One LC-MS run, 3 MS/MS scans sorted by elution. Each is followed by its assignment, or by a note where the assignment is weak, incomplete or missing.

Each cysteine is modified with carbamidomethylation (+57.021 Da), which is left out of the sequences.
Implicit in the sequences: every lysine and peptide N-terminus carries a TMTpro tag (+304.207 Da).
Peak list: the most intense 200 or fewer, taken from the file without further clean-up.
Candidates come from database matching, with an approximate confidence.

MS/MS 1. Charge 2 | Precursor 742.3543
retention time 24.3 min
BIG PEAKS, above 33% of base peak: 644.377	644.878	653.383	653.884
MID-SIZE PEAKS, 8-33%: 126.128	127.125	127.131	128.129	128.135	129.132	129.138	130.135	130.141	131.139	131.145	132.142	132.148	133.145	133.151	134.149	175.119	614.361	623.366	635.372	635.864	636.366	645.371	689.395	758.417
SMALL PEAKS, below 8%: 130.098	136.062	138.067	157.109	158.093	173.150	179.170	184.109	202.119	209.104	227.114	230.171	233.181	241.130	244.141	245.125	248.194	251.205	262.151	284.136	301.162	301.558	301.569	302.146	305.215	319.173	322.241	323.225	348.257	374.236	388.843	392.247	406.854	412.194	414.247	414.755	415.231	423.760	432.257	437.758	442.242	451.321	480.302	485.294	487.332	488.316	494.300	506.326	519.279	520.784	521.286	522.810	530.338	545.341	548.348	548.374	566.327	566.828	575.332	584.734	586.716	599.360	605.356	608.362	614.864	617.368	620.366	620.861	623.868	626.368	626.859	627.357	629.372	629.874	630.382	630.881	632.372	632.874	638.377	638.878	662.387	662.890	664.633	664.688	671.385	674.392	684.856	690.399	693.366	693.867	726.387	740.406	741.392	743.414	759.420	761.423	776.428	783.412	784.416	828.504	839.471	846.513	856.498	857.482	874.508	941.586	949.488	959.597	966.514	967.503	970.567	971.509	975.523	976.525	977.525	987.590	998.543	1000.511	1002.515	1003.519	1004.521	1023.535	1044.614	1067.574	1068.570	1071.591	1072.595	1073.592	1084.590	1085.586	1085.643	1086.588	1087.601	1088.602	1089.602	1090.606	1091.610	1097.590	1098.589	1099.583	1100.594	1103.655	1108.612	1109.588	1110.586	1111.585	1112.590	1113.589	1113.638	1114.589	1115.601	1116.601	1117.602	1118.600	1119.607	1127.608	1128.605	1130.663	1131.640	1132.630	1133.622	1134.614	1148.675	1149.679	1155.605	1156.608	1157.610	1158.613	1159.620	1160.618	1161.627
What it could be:
- S[Phospho]RS[Phospho]GSIIGSR - low, 40%
- S[Phospho]RSGS[Phospho]IIGSR - very low, 30%
- SRS[Phospho]GS[Phospho]IIGSR - very low, 15%
- S[Phospho]RSGSIIGS[Phospho]R - very low, 10%
Protein match: Serine/arginine-rich splicing factor 7 (Srsf7, Q8BL97)
Peak identities, assuming the first: reporter 126.128, reporter 127.125, reporter 127.131, reporter 128.129, reporter 128.135, reporter 129.132, reporter 129.138, reporter 130.135, reporter 130.141, reporter 131.139, reporter 131.145, reporter 132.142, reporter 132.148, reporter 133.145, reporter 133.151, reporter 134.149, y1-H2O 157.109, y1-NH3 158.093, y1 175.119, y2-H2O 244.141, y2-NH3 245.125, y2 262.151, y3-H2O 301.162, y3-NH3 302.146, whole tag 305.215, y3 319.173, y4-H2O 414.247, y4-NH3 415.231, y4 432.257, b2-H3PO4 530.338, y5 545.341, y6-H2O 614.361, y6 632.372, y7-H2O 671.385, y7 689.395, y7 13C 690.399, precursor-H3PO4++ 693.366, precursor-H3PO4++ 13C 693.867, y8-H3PO4 758.417, y8-H3PO4 13C 759.420

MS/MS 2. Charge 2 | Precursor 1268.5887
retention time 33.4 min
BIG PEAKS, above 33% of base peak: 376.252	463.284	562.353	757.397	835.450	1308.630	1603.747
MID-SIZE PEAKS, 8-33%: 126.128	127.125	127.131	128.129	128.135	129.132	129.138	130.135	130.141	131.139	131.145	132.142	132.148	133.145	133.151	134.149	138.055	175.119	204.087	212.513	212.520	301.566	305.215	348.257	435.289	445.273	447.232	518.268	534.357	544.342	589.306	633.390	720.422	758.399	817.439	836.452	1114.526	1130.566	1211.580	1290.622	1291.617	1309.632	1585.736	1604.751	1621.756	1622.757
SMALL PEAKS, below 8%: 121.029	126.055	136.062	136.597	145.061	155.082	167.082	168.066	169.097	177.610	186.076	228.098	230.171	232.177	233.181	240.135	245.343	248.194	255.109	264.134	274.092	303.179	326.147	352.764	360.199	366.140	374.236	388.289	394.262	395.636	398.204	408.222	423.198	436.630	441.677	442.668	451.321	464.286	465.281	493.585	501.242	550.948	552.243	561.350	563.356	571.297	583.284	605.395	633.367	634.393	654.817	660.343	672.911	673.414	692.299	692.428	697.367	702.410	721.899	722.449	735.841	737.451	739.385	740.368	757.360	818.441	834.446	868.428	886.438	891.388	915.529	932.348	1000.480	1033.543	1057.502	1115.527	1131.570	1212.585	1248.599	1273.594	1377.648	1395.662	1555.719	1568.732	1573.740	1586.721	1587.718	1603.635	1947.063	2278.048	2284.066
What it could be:
- ASVASDPES[Phospho]PPGGNEPAAASGQR - very high, 99%
Precursor mass error: +2.6 ppm; Explained intensity: 81%; Protein match: mRNA cap guanine-N(7) methyltransferase (Rnmt, Q9D0L8)
Peak identities: reporter 126.128, reporter 127.125, reporter 127.131, reporter 128.129, reporter 128.135, reporter 129.132, reporter 129.138, reporter 130.135, reporter 130.141, reporter 131.139, reporter 131.145, reporter 132.142, reporter 132.148, reporter 133.145, reporter 133.151, reporter 134.149, internal SG 145.061, internal PG 155.082, internal PA 169.097, y1 175.119, internal PAA 240.135, y2 303.179, whole tag 305.215, internal PGGN 326.147, a1 348.257, y3 360.199, b1 376.252, internal PAAAS 398.204, internal PPGGN 423.198, a2 435.289, b2-H2O 445.273, y4 447.232, b2 463.284, b2 13C 464.286, y5-NH3 501.242, y5 518.268, a3 534.357, b3-H2O 544.342, internal PPGGNE 552.243, b3 562.353, b3 13C 563.356, y6-H2O 571.297, y6 589.306, a4 605.395, b4 633.390, b4 13C 634.393, y14++ 654.817, y7 660.343, a5 692.428, b5-H2O 702.410, b5 720.422, y8-H2O 739.385, y8-NH3 740.368, y8 757.397, y8 13C 758.399, b6-H2O 817.439, b6-H2O 13C 818.441, b6 835.450, b6 13C 836.452, y9-H2O 868.428, y9 886.438, y10 1000.480, y11 1057.502, y12 1114.526, y12 13C 1115.527, b9-H3PO4 1130.566, b9-H3PO4 13C 1131.570, y13 1211.580, y13 13C 1212.585, y14-H2O 1290.622, y14-H2O 13C 1291.617, y14 1308.630, y14 13C 1309.632, y15-H3PO4 1377.648, y17-H3PO4 1603.747, y17-H3PO4 13C 1604.751

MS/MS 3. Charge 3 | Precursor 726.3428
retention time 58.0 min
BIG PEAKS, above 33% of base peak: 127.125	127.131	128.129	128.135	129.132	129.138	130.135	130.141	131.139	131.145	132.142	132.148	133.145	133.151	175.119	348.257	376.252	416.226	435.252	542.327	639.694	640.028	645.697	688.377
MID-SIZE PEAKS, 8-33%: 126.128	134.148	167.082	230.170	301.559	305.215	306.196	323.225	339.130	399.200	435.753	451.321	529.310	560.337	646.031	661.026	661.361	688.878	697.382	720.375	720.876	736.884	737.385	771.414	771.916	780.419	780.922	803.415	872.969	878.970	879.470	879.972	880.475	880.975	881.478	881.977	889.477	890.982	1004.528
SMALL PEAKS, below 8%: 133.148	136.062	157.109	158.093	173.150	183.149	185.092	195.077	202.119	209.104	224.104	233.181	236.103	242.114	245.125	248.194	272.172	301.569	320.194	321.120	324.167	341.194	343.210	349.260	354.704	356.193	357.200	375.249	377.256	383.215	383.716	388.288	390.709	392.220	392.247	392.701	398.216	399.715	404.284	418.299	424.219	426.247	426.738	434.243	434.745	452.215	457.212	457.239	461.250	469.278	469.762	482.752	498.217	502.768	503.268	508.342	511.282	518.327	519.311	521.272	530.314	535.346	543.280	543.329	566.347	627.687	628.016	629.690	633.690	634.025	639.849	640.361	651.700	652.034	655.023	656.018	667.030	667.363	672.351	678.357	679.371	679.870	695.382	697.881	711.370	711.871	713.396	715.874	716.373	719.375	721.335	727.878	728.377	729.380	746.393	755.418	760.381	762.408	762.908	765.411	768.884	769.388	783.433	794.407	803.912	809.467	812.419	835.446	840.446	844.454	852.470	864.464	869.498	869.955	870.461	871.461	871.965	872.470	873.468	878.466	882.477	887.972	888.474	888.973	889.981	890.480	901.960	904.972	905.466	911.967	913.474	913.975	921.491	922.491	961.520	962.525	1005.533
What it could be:
- APS[Phospho]PSGLM[Oxidation]S[Phospho]PSRLPGSR - high, 85%
- APSPS[Phospho]GLM[Oxidation]S[Phospho]PSRLPGSR - very low, 15%
Precursor mass error: -0.4 ppm; Explained intensity: 52%; Protein match: Calmodulin-regulated spectrin-associated protein 3 (Camsap3, Q80VC9)
Peak identities, assuming the first: reporter 126.128, reporter 127.125, reporter 127.131, reporter 128.129, reporter 128.135, reporter 129.132, reporter 129.138, reporter 130.135, reporter 130.141, reporter 131.139, reporter 131.145, reporter 132.142, reporter 132.148, reporter 133.145, reporter 133.148, reporter 133.151, reporter 134.148, y1-H2O 157.109, y1-NH3 158.093, y1 175.119, internal PSG-H2O 224.104, internal PSG 242.114, y2-NH3 245.125, whole tag 305.215, internal PSR 341.194, y6++ 343.210, a1 348.257, a1 13C 349.260, b1 376.252, b1 13C 377.256, y4-H2O 398.216, y4-NH3 399.200, y4 416.226, y8-H2O++ 426.247, y8-NH3++ 426.738, y8++ 435.252, y8++ 13C 435.753, y9-H3PO4++ 469.762, y5 529.310, y5 13C 530.314, b3-H3PO4 542.327, y10-H3PO4++ 543.280, b3-H3PO4 13C 543.329, y14-H3PO4++ 720.375, y14-H3PO4++ 13C 720.876, y7-NH3 755.418, b6-H3PO4 783.433, y8-NH3 852.470, y8 869.498

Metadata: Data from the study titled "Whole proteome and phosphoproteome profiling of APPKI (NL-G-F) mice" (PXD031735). The sample is from Mus musculus. Experimental condition: material: brain. Digestion was done with trypsin. The instrument was Q Exactive HF, and the fragmentation method was HCD.